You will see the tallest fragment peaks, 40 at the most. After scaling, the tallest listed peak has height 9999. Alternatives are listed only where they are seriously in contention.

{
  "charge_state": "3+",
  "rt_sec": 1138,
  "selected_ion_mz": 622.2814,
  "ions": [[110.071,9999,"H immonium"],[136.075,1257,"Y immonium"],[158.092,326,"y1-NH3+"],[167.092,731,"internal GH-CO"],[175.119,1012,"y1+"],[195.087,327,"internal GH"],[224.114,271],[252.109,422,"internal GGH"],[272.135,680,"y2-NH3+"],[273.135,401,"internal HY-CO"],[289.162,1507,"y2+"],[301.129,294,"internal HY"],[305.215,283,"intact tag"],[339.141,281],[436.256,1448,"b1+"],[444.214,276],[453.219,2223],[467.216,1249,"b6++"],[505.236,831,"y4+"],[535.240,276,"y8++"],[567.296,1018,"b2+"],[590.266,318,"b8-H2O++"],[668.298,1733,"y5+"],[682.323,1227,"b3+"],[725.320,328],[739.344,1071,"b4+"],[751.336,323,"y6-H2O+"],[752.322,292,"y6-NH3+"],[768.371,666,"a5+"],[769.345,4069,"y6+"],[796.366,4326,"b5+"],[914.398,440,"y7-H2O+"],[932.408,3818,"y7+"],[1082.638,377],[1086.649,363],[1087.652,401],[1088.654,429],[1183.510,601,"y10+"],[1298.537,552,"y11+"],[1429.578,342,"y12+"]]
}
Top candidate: [TMTpro]-MMN[Deamidated]GGHYTYSENR
Match probability: 99%
Formula: C72[13C]7H118N20[15N]2O26S2 | Mass error: +1.0 ppm | Matched intensity: 89% | Cleavages seen: 11 of 12 | Precursor neutral mass: 1863.822 Da

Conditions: Source species: Homo sapiens. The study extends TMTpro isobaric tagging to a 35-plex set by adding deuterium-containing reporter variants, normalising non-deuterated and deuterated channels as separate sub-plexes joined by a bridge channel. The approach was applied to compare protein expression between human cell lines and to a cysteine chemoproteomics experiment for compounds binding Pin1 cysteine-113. Sample conditions: material: cells. Proteolysis was carried out with trypsin. Acquired with HCD fragmentation.